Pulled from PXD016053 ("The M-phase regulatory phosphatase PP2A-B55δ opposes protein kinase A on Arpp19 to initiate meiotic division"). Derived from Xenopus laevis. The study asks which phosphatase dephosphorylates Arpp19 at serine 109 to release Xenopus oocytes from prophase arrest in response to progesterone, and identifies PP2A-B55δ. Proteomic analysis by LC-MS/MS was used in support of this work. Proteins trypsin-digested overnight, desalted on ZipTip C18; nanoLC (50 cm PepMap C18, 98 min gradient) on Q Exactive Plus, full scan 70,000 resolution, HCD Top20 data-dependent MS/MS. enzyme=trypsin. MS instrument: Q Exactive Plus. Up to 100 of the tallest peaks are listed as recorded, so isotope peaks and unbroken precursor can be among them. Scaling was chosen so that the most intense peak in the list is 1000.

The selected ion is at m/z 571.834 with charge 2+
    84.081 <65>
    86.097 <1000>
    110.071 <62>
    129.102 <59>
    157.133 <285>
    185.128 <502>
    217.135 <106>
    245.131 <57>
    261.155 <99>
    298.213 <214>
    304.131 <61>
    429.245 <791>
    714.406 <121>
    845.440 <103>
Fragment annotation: 261.155 y2 +NK, 714.406 y7, 845.440 y8 +M, 185.128 b2 +AL, 298.213 b3 +I, 429.245 b4 +M, 129.102 y1-H2O, 157.133 a2, 217.135 int(IM-CO), 245.131 int(IM), 304.131 int(MTA), 84.081 Imm-K-NH3, 86.097 Imm-L/I
Candidate peptides: {"ALIMTALPANK": 0.90}
Elemental formula: C51H91N13O14S | Observed mass: 1141.653 Da